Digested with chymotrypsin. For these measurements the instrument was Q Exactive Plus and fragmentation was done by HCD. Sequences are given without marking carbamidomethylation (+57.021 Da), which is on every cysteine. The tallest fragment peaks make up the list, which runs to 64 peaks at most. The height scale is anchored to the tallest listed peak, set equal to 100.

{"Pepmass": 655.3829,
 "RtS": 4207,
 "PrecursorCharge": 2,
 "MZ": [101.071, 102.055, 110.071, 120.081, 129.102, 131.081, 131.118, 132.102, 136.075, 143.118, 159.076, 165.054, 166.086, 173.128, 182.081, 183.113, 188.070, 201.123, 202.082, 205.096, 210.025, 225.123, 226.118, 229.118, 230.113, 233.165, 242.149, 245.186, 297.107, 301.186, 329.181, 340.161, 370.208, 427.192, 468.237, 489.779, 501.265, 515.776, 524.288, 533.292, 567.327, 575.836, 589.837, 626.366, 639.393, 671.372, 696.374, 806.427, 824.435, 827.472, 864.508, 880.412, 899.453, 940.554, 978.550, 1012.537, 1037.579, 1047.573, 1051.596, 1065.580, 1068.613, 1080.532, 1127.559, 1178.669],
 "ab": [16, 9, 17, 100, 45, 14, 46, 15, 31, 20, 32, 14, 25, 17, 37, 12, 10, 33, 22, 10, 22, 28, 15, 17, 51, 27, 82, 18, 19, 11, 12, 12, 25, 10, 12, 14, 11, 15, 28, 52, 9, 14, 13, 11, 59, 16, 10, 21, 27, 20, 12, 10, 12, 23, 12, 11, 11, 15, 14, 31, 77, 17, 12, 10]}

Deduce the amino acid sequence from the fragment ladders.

Since the precursor at m/z 655.3829 has charge 2+, its neutral mass is 1308.751 Da.

y fragments, read from the C-terminus, starting with one water and one proton (19.018):
y1 132.102: +113.084 = L/I
y2 245.186: +113.084 = L/I
y(n) 671.372: +426.186 = an open gap
y(n) 827.472: +156.100 = R
y(n) 940.554: +113.082 = L/I
y(n) 1068.613: +128.059 = Q
Last y -> MH+ (whole peptide): 241.15 = maybe L/I + Q; order not shown

The b series is read from the N-terminus and starts from a proton (1.007):
b2 242.149: +241.142 = maybe L/I + Q; order not shown
b3 370.208: +128.059 = Q
b5 639.393: +269.185 = maybe L/I + R; order not shown
b7 864.508: +225.115 = maybe P + Q; order not shown
b8 978.550: +114.042 = N
b9 1065.580: +87.030 = S
b10 1178.669: +113.089 = L/I
From the last b ion to the whole peptide (MH+ - H2O): 113.08 = L/I

Result: <gap 241.142>QLR<gap 225.115>NSLL, incomplete where a mass is shown. L is written for L/I.

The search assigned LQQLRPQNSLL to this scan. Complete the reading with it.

241.142 Da is LQ, whose residues add up to 241.143.
225.115 Da is PQ, whose residues add up to 225.111.
Peptide mass: 1308.751 Da (calculated).

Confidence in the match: firm
Peak labels: 101.071 -> Imm-Q; 132.102 -> y1; 225.123 -> b2-NH3; 242.149 -> b2; 245.186 -> y2; 340.161 -> int PQN; 370.208 -> b3; 427.192 -> int PQNS; 489.779 -> b8^2; 524.288 -> b9-H2O^2; 533.292 -> b9^2; 589.837 -> b10^2; 639.393 -> b5; 671.372 -> y6; 827.472 -> y7; 864.508 -> b7; 940.554 -> y8; 978.550 -> b8; 1037.579 -> a9; 1047.573 -> b9-H2O; 1051.596 -> y9-NH3; 1065.580 -> b9; 1068.613 -> y9; 1178.669 -> b10